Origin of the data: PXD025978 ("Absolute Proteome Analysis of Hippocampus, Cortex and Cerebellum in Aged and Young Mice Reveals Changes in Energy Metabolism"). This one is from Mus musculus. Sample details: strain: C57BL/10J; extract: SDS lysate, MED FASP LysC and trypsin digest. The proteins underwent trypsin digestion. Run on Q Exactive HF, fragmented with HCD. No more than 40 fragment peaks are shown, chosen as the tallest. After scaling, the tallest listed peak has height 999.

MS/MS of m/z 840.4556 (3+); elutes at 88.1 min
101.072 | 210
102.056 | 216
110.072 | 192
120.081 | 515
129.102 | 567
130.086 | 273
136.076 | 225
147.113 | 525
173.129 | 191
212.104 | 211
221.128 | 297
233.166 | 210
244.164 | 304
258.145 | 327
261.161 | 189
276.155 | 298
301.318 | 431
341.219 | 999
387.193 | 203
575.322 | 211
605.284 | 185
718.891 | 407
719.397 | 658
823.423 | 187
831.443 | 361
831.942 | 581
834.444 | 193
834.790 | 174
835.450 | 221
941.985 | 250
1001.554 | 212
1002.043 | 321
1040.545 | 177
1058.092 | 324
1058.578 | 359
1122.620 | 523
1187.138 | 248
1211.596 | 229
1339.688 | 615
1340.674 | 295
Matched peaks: 147.11: y1, 276.16: y2, 575.32: y9^2+, 261.16: b2, 1001.55: b17^2+, 1058.09: b18^2+, 1122.62: b19^2+, 1187.14: b20^2+, 129.10: y1-18, 130.09: y1-17, 258.15: y2-18, 387.19: y3-18, 233.17: a2, 834.44: precursor-18^3+, 834.79: precursor-17^3+, 101.07: imm(Q), 102.06: imm(E), 120.08: imm(F), 136.08: imm(Y)
Suggested sequence: LFTIRGTPQQIDYARQLIEEK
ID confidence: 90%
Other contenders: none close
Mods: none
Elemental formula: C113H183N31O34
Calculated mass: 2518.3544 Da
Precursor mass error: -3.7 ppm
Explained intensity: 43%
Organism: Mus musculus
Neutral mass: 2518.345 Da
Order not shown by the fragments: L1-F2, T3-D12, Y13-L17